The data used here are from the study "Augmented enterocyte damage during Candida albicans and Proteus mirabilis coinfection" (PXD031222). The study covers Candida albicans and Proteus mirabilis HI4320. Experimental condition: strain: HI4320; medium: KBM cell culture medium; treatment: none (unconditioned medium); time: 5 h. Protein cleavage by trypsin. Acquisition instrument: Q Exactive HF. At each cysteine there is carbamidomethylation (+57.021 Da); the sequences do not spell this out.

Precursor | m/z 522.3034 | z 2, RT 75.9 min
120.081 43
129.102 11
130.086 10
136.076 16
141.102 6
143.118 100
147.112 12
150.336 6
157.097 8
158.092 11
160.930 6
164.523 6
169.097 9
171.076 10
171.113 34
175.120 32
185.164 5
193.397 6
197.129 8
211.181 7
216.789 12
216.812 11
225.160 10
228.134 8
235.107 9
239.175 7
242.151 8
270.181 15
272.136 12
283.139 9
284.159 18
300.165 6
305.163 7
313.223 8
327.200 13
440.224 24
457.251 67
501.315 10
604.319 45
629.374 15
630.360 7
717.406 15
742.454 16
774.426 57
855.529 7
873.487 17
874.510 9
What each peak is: {"y1 +R": 175.120, "y4 +PAN": 457.251, "y5 +F": 604.319, "y6 +L": 717.406, "y7 +G": 774.426, "y8 +V": 873.487, "b2 +GI": 171.113, "b3 +V": 270.181, "b4 +G": 327.200, "y1-NH3": 158.092, "y2-NH3": 272.136, "y4-NH3": 440.224, "a2": 143.118, "int VG-CO": 129.102, "int PA-CO": 141.102, "int VG": 157.097, "int PA": 169.097, "int PAN": 283.139, "immonium F": 120.081}
Best candidate: GIVGLFPANR [99%]
Modifications: none | Precursor mass error: -0.1 ppm | Intensity explained: 67% | Backbone bonds with an ion: 6 of 9 | From protein: Methionine synthase (metH, B4EYS2) | Protein's organism: Proteus mirabilis | Stretches of unproven order: G1-I2, P7-N9